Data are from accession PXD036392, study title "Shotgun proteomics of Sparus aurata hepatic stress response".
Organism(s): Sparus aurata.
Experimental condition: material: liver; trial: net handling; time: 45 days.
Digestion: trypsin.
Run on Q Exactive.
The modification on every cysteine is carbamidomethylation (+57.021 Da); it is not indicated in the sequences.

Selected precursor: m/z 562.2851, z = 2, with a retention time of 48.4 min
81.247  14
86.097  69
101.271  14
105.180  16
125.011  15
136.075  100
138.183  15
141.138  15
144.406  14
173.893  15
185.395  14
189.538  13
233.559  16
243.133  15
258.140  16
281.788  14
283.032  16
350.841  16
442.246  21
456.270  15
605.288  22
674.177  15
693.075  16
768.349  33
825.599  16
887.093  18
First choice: ELIYEETAR
Estimated confidence: highly likely, 90%
Lower-ranked matches: none
PTMs: none; Formula: C49H78N12O18; Theoretical neutral mass: 1122.5557 Da; Precursor mass error: -0.1 ppm; Matched intensity: 43%; Backbone bonds with an ion: 3 of 8; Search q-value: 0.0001; Species: Sparus aurata; Observed mass: 1122.556 Da
Explained peaks:
- 86.097: immonium L/I
- 136.075: immonium Y
- 243.133: b2
- 605.288: y5
- 768.349: y6